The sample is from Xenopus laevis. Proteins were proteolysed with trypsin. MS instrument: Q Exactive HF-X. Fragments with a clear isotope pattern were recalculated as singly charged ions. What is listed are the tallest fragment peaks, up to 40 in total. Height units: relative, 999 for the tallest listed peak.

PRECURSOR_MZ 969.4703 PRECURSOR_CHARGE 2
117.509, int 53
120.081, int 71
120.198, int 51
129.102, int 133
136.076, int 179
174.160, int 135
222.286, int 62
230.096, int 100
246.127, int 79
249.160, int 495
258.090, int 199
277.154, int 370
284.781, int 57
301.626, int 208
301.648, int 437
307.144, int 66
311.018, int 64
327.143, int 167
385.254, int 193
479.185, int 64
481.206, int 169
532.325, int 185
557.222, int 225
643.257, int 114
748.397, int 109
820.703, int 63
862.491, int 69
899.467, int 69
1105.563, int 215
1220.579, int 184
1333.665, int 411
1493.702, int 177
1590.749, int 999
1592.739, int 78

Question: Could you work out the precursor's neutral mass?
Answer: From (m/z − 1.00728) × 2 we get 1936.926 Da.

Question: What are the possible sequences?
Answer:
- YIAPC(cam)LDN(deam)ELSEFPLR	0.95

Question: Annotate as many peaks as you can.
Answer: 1590.749 -> y13, 249.160 -> a2, 1333.665 -> y11, 277.154 -> b2, 1105.563 -> y9, 258.090 -> PC(cam) internal, 385.254 -> y3, 532.325 -> y4, 1220.579 -> y10, 136.076 -> immonium Y, 1493.702 -> y12, 748.397 -> y6, 230.096 -> PC(cam)-CO internal, 120.081 -> immonium F

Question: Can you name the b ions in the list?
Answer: b2.

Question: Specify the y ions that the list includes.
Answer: y3, y4, y6, y9, y10, y11, y12 and y13.

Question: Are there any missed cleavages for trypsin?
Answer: No missed sites.